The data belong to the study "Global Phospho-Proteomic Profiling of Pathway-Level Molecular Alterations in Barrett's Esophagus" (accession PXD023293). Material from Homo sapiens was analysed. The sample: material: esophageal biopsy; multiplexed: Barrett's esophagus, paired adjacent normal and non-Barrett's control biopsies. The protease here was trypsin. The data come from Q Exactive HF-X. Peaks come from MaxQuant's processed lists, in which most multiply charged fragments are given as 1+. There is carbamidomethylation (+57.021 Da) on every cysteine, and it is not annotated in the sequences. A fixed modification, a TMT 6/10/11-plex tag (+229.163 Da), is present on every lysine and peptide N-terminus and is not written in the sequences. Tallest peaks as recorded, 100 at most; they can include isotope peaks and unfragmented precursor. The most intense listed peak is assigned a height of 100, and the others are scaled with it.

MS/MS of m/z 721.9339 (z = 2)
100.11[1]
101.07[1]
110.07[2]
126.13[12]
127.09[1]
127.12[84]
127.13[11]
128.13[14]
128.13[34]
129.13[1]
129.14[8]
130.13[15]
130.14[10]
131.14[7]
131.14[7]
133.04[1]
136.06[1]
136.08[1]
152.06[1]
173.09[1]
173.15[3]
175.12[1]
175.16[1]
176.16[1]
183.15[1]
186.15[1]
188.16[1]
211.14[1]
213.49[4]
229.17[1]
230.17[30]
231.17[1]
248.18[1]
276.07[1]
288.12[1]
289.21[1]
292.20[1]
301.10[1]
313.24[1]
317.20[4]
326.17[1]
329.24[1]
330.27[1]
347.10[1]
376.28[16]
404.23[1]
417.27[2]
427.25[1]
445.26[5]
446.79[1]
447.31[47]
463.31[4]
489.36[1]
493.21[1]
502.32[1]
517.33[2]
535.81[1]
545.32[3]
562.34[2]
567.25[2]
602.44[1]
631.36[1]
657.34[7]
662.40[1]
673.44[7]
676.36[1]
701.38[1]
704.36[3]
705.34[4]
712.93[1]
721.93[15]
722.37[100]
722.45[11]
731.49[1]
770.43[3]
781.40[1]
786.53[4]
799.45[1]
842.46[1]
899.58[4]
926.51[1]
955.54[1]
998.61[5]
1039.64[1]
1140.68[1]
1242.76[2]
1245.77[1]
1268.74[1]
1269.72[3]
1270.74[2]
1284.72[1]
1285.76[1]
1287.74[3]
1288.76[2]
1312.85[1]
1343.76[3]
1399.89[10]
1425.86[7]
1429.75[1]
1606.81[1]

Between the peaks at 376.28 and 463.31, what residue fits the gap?
The separation is 87.03, consistent with serine (S) at residue mass 87.03.

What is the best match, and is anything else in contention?
SQPDLPISK, probability 99%

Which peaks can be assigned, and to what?
376.28,y1
463.31,y2
673.44,y4
786.53,y5
998.61,y7
317.20,b1
445.26,b2
657.34,b4
770.43,b5
427.25,b2-H2O
289.21,a1
417.27,a2
712.93,prec-H2O²⁺
721.93,prec²⁺
101.07,imm Q
230.17,whole tag
126.13,tag reporter
127.12,tag reporter
127.13,tag reporter
128.13,tag reporter
128.13,tag reporter
129.13,tag reporter
129.14,tag reporter
130.13,tag reporter
130.14,tag reporter
131.14,tag reporter
131.14,tag reporter
231.17,whole tag 13C

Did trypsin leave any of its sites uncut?
Missed sites: 0.

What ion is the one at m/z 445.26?
m/z 445.26 is identified as b2, representing the first 2 residues (SQ), charge 1+.

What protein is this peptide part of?
Lymphocyte-specific protein 1 (LSP1, P33241), residues 218 to 226.